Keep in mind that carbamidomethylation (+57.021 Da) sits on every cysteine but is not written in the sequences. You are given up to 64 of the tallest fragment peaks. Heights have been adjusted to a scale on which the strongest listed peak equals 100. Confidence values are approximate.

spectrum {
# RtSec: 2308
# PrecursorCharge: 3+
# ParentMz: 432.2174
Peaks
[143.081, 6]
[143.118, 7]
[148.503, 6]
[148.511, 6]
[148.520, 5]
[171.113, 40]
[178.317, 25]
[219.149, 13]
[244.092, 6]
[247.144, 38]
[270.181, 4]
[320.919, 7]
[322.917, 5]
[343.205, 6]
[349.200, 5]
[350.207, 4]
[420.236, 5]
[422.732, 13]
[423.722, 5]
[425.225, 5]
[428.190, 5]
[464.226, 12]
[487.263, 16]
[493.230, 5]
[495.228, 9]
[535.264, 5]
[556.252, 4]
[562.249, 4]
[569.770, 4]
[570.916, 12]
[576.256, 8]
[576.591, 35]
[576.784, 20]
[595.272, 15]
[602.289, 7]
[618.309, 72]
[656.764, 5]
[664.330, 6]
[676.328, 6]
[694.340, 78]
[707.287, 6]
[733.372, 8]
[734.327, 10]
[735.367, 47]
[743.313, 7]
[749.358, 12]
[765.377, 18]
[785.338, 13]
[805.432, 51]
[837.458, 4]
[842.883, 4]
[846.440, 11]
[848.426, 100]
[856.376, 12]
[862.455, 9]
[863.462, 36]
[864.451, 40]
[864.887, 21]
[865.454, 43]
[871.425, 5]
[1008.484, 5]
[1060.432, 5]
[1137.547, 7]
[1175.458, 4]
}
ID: AAGAHYLLYCR
Confidence in the match: very likely, 90%
Close rivals: none found
Molecular formula: C58H87N17O15S; Calculated mass: 1293.6288 Da; Precursor mass error: +1.2 ppm; Intensity explained: 6%; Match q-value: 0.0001; Observed mass: 1293.630 Da; Order not fixed by the main ion series: G3-A4, Y6-L7, L8-C10
Assigned peaks: 576.784 is y9++; 595.272 is z4; 1137.547 is c10; 143.081 is b2; 425.225 is c5; 1008.484 is z7; 871.425 is z6

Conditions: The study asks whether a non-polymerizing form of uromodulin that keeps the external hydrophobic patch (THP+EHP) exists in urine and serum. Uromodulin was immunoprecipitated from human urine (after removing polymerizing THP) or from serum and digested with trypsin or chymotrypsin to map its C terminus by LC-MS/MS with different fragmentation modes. Sample details: organism: Homo sapiens; method: Orbitrap Fusion Lumos, trypsin digest, EThcD. Proteolysis: trypsin. Fragmentation | EThcD.